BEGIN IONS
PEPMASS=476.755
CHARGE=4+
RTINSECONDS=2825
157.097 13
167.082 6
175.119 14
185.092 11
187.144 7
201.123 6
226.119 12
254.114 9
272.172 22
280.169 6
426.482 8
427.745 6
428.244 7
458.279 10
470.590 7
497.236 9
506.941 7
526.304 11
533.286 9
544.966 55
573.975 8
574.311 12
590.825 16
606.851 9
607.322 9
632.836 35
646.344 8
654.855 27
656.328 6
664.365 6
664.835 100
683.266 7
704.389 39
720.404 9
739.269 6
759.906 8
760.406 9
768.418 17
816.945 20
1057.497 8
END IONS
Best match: PSSPQVQEHILEVERR
Reliability: 0.99
Alternative assignments: none in contention
Modifications: none | Calculated monoisotopic mass: 1902.9912 Da | Backbone bonds with an ion: 9 of 15 | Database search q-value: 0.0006 | Taxon: Homo sapiens | Observed mass: 1902.991 Da | Cleavage: one end was not made by the enzyme | Order not fixed by the main ion series: P1-S2, H9-E12, V13-R15
Annotated peaks: 157.097 is a2; 167.082 is b2-H2O; 175.119 is y1; 185.092 is b2; 226.119 is int(PQ); 254.114 is b3-H2O; 280.169 is y4++; 497.236 is b5; 526.304 is y8++; 544.966 is y13+++; 573.975 is y14+++; 574.311 is y14+++ isotope; 590.825 is y9++; 646.344 is y10-NH3++; 654.855 is y10++; 704.389 is y11++; 759.906 is y12-NH3++; 760.406 is y12-NH3++ isotope; 768.418 is y12++; 816.945 is y13++

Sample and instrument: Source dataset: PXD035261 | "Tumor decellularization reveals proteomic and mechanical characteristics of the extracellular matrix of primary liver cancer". Species sampled: Homo sapiens. Proteins were cut into peptides with trypsin. Note that the data were acquired on Orbitrap Fusion Lumos with HCD fragmentation.